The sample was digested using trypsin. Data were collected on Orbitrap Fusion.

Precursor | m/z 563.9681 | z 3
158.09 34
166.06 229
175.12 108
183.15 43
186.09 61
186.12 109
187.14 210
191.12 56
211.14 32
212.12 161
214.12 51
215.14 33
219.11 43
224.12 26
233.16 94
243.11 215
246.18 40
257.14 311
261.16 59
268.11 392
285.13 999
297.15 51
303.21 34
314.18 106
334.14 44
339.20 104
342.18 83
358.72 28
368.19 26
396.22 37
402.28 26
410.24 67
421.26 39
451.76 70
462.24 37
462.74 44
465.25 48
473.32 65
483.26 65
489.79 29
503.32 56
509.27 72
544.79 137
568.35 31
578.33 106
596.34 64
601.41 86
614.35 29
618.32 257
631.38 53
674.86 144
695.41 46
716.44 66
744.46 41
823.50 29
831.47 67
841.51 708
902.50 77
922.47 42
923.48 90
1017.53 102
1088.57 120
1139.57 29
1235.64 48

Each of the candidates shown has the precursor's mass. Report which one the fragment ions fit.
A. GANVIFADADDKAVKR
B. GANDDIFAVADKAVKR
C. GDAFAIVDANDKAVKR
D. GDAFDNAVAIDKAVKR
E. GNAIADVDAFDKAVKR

Final answer: A, GANVIFADADDKAVKR.

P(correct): 0.99
Ions assigned:
y11^2+	618.32
b3	243.11
y12^2+	674.86
y10^2+	544.79
y10	1088.57
y1	175.12
a4	314.18
y9	1017.53
y5	601.41
b4	342.18
y8	902.50
y9^2+	509.27
y8^2+	451.76
y7	831.47
y6	716.44
y4	473.32
y11	1235.64
y2	303.21
y1-NH3	158.09
y6^2+	358.72
y3	402.28
Probably co-isolated: FHPLQGSIVK (2+), giving y2 246.18, b2 285.13, y5 503.32, y6 631.38, y7 744.46, y8 841.51